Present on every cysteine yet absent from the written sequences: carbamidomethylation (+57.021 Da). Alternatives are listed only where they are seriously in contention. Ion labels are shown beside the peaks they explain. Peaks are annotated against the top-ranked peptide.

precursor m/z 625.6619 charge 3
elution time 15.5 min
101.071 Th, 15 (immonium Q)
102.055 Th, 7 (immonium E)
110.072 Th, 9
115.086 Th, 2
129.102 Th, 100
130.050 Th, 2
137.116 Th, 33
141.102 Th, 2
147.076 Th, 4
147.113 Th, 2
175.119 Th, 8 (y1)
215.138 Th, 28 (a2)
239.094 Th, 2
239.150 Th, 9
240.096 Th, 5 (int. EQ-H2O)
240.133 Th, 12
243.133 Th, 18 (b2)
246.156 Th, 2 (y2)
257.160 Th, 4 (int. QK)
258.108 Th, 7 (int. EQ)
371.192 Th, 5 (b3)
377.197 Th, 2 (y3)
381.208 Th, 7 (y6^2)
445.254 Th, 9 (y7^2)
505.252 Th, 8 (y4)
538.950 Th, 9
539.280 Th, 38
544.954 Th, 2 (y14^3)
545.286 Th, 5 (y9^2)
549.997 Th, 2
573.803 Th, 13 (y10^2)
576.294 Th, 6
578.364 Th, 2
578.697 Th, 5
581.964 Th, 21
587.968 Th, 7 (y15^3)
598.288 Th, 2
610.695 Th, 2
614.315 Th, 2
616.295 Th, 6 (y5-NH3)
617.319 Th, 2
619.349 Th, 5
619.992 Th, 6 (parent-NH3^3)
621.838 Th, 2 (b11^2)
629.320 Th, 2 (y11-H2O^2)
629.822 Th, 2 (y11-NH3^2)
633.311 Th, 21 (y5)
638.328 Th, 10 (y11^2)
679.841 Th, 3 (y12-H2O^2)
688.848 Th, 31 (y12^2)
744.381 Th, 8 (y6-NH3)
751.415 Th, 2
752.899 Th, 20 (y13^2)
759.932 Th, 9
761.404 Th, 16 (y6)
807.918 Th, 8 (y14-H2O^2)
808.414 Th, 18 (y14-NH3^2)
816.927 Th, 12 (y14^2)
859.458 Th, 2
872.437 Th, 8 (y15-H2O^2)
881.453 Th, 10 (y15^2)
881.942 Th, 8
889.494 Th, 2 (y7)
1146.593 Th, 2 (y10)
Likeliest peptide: IEQKTEGAEKKQQMAR (almost certain)
PTMs: none
Matched intensity: 53%
Bonds covered: 14 of 15
From protein: 14-3-3 protein zeta/delta (YWHAZ, P63104)
Position in protein: 65-80
Precursor neutral mass: 1873.964 Da

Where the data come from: The sample was sourced from Homo sapiens. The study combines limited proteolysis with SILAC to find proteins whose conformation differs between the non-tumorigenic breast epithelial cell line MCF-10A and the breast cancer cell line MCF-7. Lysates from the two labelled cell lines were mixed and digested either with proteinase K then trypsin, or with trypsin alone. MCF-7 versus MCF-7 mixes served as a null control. Experimental condition: material: cell lysate; method: SILAC, Q Exactive; silac pair: MCF-10A vs MCF-7. Spectra were acquired by HCD fragmentation.